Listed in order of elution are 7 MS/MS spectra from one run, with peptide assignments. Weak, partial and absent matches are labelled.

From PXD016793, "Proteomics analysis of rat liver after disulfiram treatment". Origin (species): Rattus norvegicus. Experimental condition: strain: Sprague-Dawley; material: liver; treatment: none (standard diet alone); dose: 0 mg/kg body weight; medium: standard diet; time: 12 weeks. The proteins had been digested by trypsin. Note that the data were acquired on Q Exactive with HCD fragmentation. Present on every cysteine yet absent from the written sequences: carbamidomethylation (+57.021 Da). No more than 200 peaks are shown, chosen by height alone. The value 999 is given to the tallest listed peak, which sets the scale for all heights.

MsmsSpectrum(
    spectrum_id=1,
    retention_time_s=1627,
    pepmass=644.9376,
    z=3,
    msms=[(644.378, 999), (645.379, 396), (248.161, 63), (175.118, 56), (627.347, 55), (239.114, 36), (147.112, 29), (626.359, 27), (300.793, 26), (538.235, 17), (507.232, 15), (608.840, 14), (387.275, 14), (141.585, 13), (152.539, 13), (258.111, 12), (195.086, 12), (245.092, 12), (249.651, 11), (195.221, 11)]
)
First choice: HTGNGATCLTHCDGSDTK picked at isotope +1, probable
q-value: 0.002
Fragment assignments:
- y1, 147.112
- y2, 248.161
- y5, 507.232
- b2, 239.114
- b6, 538.235

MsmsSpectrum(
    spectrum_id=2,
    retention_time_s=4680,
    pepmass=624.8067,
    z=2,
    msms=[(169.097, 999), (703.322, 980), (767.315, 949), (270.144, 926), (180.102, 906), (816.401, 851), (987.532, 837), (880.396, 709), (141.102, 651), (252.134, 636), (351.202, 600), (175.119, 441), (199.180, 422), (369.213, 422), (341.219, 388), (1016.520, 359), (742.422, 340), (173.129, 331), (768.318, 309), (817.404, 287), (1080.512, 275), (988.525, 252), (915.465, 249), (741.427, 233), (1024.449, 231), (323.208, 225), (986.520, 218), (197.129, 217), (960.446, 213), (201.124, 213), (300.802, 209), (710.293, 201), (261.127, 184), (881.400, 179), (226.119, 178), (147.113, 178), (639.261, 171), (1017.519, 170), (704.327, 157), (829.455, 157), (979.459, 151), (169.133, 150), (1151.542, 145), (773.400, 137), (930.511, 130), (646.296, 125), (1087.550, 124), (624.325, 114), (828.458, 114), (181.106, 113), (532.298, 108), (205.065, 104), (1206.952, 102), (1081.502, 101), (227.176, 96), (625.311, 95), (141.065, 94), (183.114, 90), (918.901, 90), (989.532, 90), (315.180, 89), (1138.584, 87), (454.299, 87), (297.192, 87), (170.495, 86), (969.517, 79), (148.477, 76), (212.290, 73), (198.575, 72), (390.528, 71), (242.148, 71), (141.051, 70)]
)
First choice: PATVLGAMEM(+15.99)GR, uncertain; PATVLGAM(+15.99)EMGR, uncertain
The peaks do not settle the modification site.
Fragment assignments under the best match:
- y1, 175.119
- y5, 639.261
- y6, 710.293
- y7, 767.315
- y8, 880.396
- y9, 979.459
- y10, 1080.512
- y11, 1151.542
- b2, 169.097
- b3, 270.144
- b4, 369.213
- y6-64, 646.296
- y7-64, 703.322
- y8-64, 816.401
- y9-64, 915.465
- y10-64, 1016.520
- y11-64, 1087.550
- b3-18, 252.134
- b4-18, 351.202
- a2, 141.102
- a3, 242.148
- a4, 341.219
- internal-TV-28, 173.129
- internal-TV-18, 183.114
- internal-TV, 201.124
- internal-M(+15.99)G, 205.065
- y7-64 iso1, 704.327
- y7 iso1, 768.318
- y8-64 iso1, 817.404
- y8 iso1, 881.400
- y10-64 iso1, 1017.519

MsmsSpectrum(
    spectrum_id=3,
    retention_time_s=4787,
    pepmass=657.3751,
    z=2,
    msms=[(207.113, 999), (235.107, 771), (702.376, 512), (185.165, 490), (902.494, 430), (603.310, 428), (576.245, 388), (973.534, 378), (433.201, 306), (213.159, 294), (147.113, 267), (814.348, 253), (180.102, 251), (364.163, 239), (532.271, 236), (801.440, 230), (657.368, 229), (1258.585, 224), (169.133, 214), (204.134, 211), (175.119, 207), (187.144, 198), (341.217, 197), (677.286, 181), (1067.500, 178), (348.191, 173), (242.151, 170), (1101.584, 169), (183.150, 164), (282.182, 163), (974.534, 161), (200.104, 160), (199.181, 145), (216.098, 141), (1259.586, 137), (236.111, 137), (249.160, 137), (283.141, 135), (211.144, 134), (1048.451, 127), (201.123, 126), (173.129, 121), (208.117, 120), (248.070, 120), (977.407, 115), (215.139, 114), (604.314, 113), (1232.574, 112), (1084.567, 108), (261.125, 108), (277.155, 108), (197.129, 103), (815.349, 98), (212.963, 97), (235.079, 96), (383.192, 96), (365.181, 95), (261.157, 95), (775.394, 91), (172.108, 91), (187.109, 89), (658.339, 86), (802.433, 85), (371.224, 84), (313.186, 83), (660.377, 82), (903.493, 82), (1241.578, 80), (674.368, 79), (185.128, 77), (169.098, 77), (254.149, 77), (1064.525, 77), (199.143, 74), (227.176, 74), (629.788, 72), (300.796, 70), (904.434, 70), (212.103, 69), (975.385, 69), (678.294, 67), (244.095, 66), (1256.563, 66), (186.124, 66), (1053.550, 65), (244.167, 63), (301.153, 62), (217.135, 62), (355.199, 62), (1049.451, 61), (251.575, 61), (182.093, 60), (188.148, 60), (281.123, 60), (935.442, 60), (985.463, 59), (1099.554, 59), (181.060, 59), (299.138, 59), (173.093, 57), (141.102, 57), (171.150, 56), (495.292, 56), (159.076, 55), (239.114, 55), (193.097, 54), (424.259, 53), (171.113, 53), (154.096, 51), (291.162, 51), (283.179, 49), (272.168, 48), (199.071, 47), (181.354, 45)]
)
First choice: VLQATVVAVGS(+27.99)GGK, favoured
Fragment assignments:
- y1, 147.113
- y2, 204.134
- y3, 261.157
- y5, 433.201
- y6, 532.271
- y7, 603.310
- y8, 702.376
- y9, 801.440
- y10, 902.494
- y11, 973.534
- y12, 1101.584
- b2, 213.159
- b3, 341.217
- y2-18, 186.124
- y2-17, 187.109
- y12-17, 1084.567
- b5-18, 495.292
- a2, 185.165
- internal-LQA, 313.186
- y7 iso1, 604.314
- y10 iso1, 903.493
- y11 iso1, 974.534

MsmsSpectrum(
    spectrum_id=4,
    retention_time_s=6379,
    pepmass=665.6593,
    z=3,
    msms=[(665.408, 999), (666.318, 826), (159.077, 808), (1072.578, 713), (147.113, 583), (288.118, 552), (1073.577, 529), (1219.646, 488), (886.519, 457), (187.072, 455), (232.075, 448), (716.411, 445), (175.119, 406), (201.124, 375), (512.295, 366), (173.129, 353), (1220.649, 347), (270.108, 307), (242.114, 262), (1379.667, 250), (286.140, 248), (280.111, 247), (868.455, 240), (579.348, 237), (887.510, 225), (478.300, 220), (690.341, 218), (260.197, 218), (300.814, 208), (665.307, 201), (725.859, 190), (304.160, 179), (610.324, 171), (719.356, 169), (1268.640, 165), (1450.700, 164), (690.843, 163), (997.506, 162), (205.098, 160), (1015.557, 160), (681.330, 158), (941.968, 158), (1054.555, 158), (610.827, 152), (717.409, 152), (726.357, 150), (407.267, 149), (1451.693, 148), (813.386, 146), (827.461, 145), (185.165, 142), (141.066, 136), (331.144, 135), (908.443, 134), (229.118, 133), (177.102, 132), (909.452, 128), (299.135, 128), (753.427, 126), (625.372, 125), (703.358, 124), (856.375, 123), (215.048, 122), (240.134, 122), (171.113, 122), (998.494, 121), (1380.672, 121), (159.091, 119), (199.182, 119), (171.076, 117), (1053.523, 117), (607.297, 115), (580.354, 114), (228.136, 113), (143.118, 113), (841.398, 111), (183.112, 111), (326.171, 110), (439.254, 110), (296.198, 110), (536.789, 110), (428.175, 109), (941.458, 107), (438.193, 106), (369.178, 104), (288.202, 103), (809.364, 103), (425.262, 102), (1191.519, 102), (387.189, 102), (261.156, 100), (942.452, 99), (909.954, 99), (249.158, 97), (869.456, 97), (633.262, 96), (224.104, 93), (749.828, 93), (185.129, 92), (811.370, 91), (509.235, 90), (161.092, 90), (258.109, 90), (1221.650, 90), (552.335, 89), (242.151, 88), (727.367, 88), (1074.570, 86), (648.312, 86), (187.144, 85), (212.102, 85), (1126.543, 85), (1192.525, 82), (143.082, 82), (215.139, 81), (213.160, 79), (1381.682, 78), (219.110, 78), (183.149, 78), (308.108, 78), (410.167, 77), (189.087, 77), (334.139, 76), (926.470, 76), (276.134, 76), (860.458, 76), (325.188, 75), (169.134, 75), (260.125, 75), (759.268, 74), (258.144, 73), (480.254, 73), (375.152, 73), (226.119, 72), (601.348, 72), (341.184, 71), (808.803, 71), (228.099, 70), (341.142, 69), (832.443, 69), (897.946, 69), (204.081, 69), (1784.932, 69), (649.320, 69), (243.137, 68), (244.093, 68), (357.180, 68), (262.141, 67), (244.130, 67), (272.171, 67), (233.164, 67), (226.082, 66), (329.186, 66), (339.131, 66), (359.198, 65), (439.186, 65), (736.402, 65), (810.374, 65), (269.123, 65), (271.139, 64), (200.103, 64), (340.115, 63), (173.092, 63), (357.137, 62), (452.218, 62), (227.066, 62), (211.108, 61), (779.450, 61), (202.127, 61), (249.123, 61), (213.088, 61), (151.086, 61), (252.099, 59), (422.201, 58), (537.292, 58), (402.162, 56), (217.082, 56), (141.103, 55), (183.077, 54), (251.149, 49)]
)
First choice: ASTGEVACFGEGIHTAFLK, secure
Precursor error: -0.3 ppm
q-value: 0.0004
Fragment assignments:
- y1, 147.113
- y2, 260.197
- y3, 407.267
- y4, 478.300
- y5, 579.348
- y6, 716.411
- y8, 886.519
- y9, 1015.557
- y10, 1072.578
- y10^2, 536.789
- y11, 1219.646
- y11^2, 610.324
- y12, 1379.667
- y12^2, 690.341
- y13, 1450.700
- y13^2, 725.859
- b2, 159.077
- b3, 260.125
- y10-18, 1054.555
- y12-18^2, 681.330
- b2-18, 141.066
- b3-18, 242.114
- b4-18, 299.135
- b5-18, 428.175
- internal-GEG-18, 226.082
- internal-GEG, 244.093
- internal-TGE-18, 270.108
- internal-GEV, 286.140
- internal-TGE, 288.118
- internal-VAC, 331.144
- internal-FGE, 334.139
- internal-STGE, 375.152
- internal-TGEV, 387.189
- y10^2 iso1, 537.292
- y5 iso1, 580.354
- y11^2 iso1, 610.827
- y12^2 iso1, 690.843
- y6 iso1, 717.409
- y13^2 iso1, 726.357
- y10 iso1, 1073.577
- y11 iso1, 1220.649
- y11 iso2, 1221.650
- y12 iso1, 1380.672
- y12 iso2, 1381.682
- y13 iso1, 1451.693

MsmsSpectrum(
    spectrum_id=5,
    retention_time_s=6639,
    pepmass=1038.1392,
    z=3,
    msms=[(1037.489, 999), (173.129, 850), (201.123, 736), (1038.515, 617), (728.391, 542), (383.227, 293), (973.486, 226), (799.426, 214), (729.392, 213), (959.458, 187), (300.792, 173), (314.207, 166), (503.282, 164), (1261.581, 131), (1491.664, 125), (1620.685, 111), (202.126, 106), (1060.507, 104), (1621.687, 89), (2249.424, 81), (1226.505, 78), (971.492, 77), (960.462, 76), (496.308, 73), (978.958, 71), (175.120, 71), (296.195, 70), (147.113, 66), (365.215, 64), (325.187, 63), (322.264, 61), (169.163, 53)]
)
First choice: TVLSLFDEDEDKVEDDSNTCAPQGGLEK picked at isotope +1, probable
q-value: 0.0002
Fragment assignments:
- y1, 147.113
- y5, 503.282
- y7, 728.391
- y8, 799.426
- y9, 959.458
- y10, 1060.507
- y12, 1261.581
- y15, 1620.685
- b2, 201.123
- b3, 314.207
- b3-18, 296.195
- b4-18, 383.227
- b5-18, 496.308
- a2, 173.129
- b2 iso1, 202.126
- y7 iso1, 729.392
- y9 iso1, 960.462
- y15 iso1, 1621.687

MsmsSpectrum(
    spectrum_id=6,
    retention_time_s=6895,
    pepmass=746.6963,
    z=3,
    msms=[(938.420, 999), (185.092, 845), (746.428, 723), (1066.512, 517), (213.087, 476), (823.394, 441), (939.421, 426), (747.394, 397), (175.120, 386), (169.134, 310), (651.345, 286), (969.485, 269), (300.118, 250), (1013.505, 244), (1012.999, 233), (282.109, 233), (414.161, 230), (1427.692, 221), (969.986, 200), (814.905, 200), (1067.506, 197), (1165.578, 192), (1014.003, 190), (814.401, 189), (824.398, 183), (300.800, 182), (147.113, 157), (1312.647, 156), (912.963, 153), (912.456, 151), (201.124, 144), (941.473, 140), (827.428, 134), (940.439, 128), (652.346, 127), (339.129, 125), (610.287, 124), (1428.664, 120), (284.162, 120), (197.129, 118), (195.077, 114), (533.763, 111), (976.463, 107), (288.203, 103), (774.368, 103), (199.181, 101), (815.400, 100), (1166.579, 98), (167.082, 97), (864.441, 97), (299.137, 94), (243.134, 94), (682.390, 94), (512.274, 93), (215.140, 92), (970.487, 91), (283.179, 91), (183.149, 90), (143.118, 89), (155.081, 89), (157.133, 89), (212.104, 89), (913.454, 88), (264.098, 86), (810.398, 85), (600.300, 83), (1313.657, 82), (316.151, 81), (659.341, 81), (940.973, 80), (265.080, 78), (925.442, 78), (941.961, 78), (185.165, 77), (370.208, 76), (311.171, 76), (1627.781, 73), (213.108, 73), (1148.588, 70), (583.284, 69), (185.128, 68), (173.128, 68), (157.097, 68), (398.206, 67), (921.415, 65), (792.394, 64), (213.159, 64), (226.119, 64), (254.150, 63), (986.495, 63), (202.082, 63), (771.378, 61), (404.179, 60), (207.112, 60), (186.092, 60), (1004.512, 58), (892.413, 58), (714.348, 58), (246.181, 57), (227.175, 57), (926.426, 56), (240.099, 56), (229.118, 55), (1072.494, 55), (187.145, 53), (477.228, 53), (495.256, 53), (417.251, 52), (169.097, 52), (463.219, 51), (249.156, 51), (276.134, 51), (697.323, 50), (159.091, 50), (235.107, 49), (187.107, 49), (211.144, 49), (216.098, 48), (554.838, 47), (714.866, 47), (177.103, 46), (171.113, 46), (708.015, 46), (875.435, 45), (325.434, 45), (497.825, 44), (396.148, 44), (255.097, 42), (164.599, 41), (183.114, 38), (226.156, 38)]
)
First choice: DPSGGPVSLDFVKN(+0.98)GDYALER picked at isotope +1, probable
Fragment assignments:
- y1, 175.120
- y3, 417.251
- y5, 651.345
- y7, 823.394
- y8, 938.420
- y9, 1066.512
- y9^2, 533.763
- y10, 1165.578
- y11, 1312.647
- y12, 1427.692
- y12^2, 714.348
- y14, 1627.781
- y14^2, 814.401
- y16^2, 912.456
- y17^2, 940.973
- y18^2, 969.485
- y19^2, 1012.999
- y20^3, 708.015
- b2, 213.087
- b3, 300.118
- b5, 414.161
- b7, 610.287
- b8, 697.323
- b9, 810.398
- b11, 1072.494
- b2-18, 195.077
- b3-18, 282.109
- b4-18, 339.129
- b5-18, 396.148
- b9-18, 792.394
- a2, 185.092
- internal-GP, 155.081
- internal-AL-28, 157.133
- internal-VS-18, 169.097
- internal-PV-28, 169.134
- internal-SL-28, 173.128
- internal-SL-18, 183.114
- internal-AL, 185.128
- internal-VS, 187.107
- internal-PV, 197.129
- internal-SL, 201.124
- internal-SGG, 202.082
- internal-YA-28, 207.112
- internal-GGP, 212.104
- internal-LE-28, 215.140
- internal-LD, 229.118
- internal-YA, 235.107
- internal-LE, 243.134
- internal-GPV, 254.150
- internal-PVS, 284.162
- internal-PSGG, 299.137
- internal-GGPV, 311.171
- internal-SLD, 316.151
- internal-SLDF, 463.219
- internal-PSGGPV, 495.256
- internal-PVSLD, 512.274
- internal-PVSLDF, 659.341
- y5 iso1, 652.346
- y14^2 iso1, 814.905
- y14^2 iso2, 815.400
- y7 iso1, 824.398
- y16^2 iso1, 912.963
- y8 iso1, 939.421
- y17^2 iso1, 941.473
- y18^2 iso1, 969.986
- y18^2 iso2, 970.487
- y19^2 iso1, 1013.505
- y19^2 iso2, 1014.003
- y9 iso1, 1067.506
- y10 iso1, 1166.579
- y11 iso1, 1313.657

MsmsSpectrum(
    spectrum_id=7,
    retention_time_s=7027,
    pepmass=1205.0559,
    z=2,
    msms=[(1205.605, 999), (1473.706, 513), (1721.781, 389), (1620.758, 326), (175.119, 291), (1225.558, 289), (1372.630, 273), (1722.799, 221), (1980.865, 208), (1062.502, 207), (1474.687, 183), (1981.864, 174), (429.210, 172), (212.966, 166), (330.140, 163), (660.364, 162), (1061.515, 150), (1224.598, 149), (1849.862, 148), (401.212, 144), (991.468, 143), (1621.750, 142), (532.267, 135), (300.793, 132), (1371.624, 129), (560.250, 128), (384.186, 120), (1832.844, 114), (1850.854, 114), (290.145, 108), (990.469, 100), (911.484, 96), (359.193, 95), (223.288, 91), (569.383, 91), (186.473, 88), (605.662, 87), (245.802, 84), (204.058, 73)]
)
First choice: AGSNVMQTFTFYASEDKLEN(+0.98)R, secure
Precursor error: +0.7 ppm
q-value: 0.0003
Fragment assignments:
- y1, 175.119
- y2, 290.145
- y4, 532.267
- y5, 660.364
- y8, 991.468
- y9, 1062.502
- y10, 1225.558
- y11, 1372.630
- y12, 1473.706
- y13, 1620.758
- y14, 1721.781
- y15, 1849.862
- y16, 1980.865
- b4, 330.140
- b5, 429.210
- b6, 560.250
- y15-17, 1832.844
- a5, 401.212
- y13 iso1, 1621.750
- y15 iso1, 1850.854
- y16 iso1, 1981.864